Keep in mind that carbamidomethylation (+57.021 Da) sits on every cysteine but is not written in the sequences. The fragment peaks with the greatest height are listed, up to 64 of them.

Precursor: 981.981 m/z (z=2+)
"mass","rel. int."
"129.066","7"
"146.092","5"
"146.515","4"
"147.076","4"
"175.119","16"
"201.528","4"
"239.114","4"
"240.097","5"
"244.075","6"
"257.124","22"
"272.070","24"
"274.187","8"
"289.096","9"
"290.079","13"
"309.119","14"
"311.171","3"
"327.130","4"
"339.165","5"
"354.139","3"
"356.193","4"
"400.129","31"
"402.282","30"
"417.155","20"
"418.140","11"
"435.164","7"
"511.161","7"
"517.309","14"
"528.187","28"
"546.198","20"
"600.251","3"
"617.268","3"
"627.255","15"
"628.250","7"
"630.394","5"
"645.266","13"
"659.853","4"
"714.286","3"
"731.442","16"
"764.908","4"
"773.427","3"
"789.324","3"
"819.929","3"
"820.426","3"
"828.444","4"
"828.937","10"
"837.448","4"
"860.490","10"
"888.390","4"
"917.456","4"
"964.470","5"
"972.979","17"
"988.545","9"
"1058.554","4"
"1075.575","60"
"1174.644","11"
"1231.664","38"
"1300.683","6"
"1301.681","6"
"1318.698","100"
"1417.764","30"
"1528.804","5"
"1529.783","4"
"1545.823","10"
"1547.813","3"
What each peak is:
m/z 175.119: y1 +R
m/z 274.187: y2 +V
m/z 402.282: y3 +K
m/z 517.309: y4 +D
m/z 630.394: y5 +I
m/z 731.442: y6 +T
m/z 860.490: y7 +E
m/z 988.545: y8 +Q
m/z 1075.575: y9 +S
m/z 1174.644: y10 +V
m/z 1231.664: y11 +G
m/z 1318.698: y12 +S
m/z 659.853: y12²⁺
m/z 1417.764: y13 +V
m/z 1545.823: y14 +Q
m/z 837.448: y15²⁺ +Q
m/z 917.456: y16²⁺ +C
m/z 290.079: b2 +EC
m/z 418.140: b3 +Q
m/z 546.198: b4 +Q
m/z 645.266: b5 +V
m/z 789.324: b7 +SG
m/z 888.390: b8 +V
m/z 1058.554: y9-NH3
m/z 1300.683: y12-H2O
m/z 1301.681: y12-NH3
m/z 1528.804: y14-NH3
m/z 764.908: y14-NH3²⁺
m/z 828.444: y15-H2O²⁺
m/z 828.937: y15-NH3²⁺
m/z 272.070: b2-H2O
m/z 400.129: b3-H2O
m/z 528.187: b4-H2O
m/z 627.255: b5-H2O
m/z 714.286: b6-H2O
m/z 617.268: a5
m/z 972.979: prec-H2O²⁺
m/z 257.124: int(QQ)
m/z 289.096: int(CQ)
m/z 356.193: int(QQV)
m/z 417.155: int(CQQ)
Likeliest peptide: ECQQVSGVSQETIDKVR
Certainty: 0.99
Calculated mass: 1961.9477 Da
Explained intensity: 85%
Backbone bonds with an ion: 16 of 16
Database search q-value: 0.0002
Observed mass: 1961.947 Da
Order not shown by the fragments: none

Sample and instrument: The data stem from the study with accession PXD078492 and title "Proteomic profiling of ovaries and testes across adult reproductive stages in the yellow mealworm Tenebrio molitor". This sample is of Tenebrio molitor origin. Sample details: material: ovary; time: 1 days post-eclosion. The protease used was trypsin. MS instrument: Q Exactive HF | fragmentation: HCD.